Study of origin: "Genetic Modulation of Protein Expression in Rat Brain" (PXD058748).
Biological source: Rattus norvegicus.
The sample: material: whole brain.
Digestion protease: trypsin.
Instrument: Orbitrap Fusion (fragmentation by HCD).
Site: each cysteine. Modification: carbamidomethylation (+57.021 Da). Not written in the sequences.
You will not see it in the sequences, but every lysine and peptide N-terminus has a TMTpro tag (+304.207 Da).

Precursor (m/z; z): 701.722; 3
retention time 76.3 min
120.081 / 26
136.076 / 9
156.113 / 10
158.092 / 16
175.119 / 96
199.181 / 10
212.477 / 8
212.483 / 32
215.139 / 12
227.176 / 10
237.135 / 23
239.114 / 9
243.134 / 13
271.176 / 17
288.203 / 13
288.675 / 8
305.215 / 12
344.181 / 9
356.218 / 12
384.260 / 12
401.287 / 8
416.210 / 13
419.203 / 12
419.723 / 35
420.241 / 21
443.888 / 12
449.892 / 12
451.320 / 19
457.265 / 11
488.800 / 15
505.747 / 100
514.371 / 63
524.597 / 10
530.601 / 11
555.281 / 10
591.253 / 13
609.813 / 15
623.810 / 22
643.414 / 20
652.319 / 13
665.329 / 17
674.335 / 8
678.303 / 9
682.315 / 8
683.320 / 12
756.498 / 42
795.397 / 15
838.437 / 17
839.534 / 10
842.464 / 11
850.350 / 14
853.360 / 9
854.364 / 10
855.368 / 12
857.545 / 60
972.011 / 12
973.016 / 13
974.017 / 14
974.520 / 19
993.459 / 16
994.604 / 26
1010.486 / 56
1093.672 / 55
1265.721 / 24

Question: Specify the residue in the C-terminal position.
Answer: R = arginine.

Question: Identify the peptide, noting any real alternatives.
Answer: DRFDGDVHTLELLLR - 99%

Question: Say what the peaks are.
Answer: 120.081 = imm F; 158.092 = y1-NH3; 175.119 = y1; 199.181 = internal LL-CO; 215.139 = internal TL; 227.176 = internal LL; 237.135 = internal VH; 239.114 = internal HT; 243.134 = internal LE; 271.176 = y2-NH3; 288.203 = y2; 288.675 = b2^2; 305.215 = tag ion; 344.181 = internal TLE; 356.218 = internal LEL; 384.260 = y3-NH3; 401.287 = y3; 419.203 = internal RFD; 419.723 = b4^2; 420.241 = b1; 457.265 = internal TLEL; 488.800 = y8-H2O^2; 505.747 = b6^2; 514.371 = y4; 555.281 = b7^2; 623.810 = b8^2; 643.414 = y5; 665.329 = b9-H2O^2; 674.335 = b9^2; 756.498 = y6; 795.397 = b11^2; 838.437 = b4; 839.534 = y7-H2O; 842.464 = y14^2; 857.545 = y7; 993.459 = b6-NH3; 994.604 = y8; 1010.486 = b6; 1093.672 = y9; 1265.721 = y11

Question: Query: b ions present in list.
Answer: b1, b2, b4, b6, b7, b8, b9 and b11.

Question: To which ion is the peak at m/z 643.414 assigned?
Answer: The peak at m/z 643.414 is the ion y5, which here means the last 5 residues (ELLLR), charge 1+.

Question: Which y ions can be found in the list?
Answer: y1, y2, y3, y4, y5, y6, y7, y8, y9, y11 and y14.

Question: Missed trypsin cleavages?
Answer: The count is 1, after R2.